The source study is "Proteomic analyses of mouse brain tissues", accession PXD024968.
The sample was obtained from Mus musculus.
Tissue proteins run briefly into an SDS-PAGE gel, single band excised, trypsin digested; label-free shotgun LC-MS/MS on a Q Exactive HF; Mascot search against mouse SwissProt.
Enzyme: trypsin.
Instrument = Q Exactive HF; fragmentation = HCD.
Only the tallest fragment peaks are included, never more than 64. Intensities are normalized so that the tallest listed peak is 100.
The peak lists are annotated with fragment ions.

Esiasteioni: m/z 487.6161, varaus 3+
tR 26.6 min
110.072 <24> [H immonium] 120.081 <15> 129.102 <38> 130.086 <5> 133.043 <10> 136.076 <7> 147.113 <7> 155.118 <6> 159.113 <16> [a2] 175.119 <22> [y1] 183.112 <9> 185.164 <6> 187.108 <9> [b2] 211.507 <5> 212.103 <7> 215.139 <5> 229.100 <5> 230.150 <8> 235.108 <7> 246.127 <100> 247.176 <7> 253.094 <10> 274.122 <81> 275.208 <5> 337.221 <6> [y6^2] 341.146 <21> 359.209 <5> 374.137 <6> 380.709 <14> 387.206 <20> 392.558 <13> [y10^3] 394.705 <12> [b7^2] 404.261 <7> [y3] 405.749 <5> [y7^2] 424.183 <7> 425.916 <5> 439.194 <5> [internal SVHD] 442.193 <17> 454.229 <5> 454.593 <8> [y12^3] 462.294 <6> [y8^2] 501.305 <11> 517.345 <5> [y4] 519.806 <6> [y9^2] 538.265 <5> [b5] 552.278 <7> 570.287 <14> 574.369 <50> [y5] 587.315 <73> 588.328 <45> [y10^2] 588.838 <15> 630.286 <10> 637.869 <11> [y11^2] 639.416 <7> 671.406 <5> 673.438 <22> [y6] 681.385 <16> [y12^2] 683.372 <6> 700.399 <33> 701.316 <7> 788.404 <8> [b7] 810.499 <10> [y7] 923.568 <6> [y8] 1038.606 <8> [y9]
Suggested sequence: VSVHDLHVGITKR
Assignment confidence: confident
Elemental formula: C64H109N21O18; Error: +0.4 ppm; Explained intensity: 34%; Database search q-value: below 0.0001; Organism: Mus musculus; Residues the ladder does not order: T11-K12